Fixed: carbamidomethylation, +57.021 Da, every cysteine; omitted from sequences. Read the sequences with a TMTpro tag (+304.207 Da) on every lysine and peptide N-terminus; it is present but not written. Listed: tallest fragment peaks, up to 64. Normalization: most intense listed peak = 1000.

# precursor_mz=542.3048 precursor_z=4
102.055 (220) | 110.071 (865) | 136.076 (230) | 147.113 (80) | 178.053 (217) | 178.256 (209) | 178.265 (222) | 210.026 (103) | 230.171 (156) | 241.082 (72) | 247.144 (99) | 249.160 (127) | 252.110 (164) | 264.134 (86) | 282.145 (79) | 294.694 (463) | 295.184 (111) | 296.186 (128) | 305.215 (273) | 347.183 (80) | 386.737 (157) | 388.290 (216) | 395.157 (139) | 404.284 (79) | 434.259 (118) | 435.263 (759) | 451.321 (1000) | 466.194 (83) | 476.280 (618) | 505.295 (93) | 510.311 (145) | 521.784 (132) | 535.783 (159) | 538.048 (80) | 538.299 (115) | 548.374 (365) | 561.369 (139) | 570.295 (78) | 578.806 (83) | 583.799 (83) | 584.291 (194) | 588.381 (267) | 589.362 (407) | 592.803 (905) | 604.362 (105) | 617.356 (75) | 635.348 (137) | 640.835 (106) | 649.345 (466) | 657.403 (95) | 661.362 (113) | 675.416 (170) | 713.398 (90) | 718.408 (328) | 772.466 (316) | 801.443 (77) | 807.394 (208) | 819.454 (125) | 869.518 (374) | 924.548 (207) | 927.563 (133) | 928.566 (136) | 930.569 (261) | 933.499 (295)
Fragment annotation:
y1 451.321
y2 588.381
y2++ 294.694
y3 675.416
y4 772.466
y4++ 386.737
y5 869.518
y5++ 435.263
y8++ 617.356
b2 476.280
b3 589.362
b4 718.408
b5 819.454
b6 933.499
b7++ 535.783
b8++ 592.803
b9++ 649.345
y3-H2O 657.403
b5-H2O 801.443
b8-H2O++ 583.799
b8-NH3++ 584.291
b9-NH3++ 640.835
a3 561.369
prec-NH3++++ 538.048
internal NH 252.110
internal PPS-H2O 264.134
internal PPS 282.145
imm E 102.055
imm H 110.071
intact tag 305.215
prec-NH3++++ iso1 538.299
Candidates:
1. GNIETNHNLPPSHK (0.99)
Mods: only the fixed ones | Calculated mass: 2165.1838 Da | Share of listed intensity explained: 67% | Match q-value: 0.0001 | Species: Mus musculus | Observed mass: 2165.190 Da | Residues whose order the peaks leave open: G1-N2

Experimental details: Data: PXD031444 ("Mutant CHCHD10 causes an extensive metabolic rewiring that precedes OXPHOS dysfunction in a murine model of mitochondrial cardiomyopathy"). The sample was sourced from Mus musculus. Sample details: material: heart. The enzyme used for digestion was trypsin. Setup: Orbitrap Fusion Lumos, HCD.